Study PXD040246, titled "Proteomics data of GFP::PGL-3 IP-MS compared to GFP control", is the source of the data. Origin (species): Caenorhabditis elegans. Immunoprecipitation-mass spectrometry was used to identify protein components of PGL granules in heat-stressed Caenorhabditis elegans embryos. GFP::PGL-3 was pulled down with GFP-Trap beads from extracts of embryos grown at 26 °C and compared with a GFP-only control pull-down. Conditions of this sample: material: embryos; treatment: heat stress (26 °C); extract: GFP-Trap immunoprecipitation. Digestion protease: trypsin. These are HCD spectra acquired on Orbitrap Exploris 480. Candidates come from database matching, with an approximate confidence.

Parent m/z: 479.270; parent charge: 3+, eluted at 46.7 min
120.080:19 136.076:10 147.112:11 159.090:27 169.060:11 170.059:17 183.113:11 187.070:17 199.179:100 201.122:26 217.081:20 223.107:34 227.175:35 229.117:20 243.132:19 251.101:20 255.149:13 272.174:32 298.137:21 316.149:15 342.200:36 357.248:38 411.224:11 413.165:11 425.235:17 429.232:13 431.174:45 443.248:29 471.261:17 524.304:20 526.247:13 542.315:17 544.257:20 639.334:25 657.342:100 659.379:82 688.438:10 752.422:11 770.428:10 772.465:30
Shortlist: {"SYIAQGQAFIPLK": "fairly confident, 90%"}
Modifications: none
Chemical formula: C68H106N16O18
Monoisotopic mass: 1434.7871 Da
Intensity explained: 14%
Backbone bonds with an ion: 4 of 12
Source protein: Coatomer subunit epsilon (cope-1, O62246)
Location: 45-57
Protein's organism: Caenorhabditis elegans
Order taken from the database: S1-Y2, I3-Q7, A8-I10, P11-L12
Peaks accounted for:
120.080 19 imm(F)
136.076 10 imm(Y)
147.112 11 y1
159.090 27 ?
169.060 11 ?
170.059 17 ?
183.113 11 ?
187.070 17 ?
199.179 100 ?
201.122 26 ?
217.081 20 ?
223.107 34 a2
227.175 35 ?
229.117 20 ?
243.132 19 ?
251.101 20 b2
255.149 13 ?
272.174 32 ?
298.137 21 ?
316.149 15 ?
342.200 36 ?
357.248 38 y3
411.224 11 ?
413.165 11 ?
425.235 17 ?
429.232 13 ?
431.174 45 ?
443.248 29 ?
471.261 17 ?
524.304 20 ?
526.247 13 ?
542.315 17 ?
544.257 20 ?
639.334 25 ?
657.342 100 ?
659.379 82 ?
688.438 10 y6
752.422 11 ?
770.428 10 ?
772.465 30 ?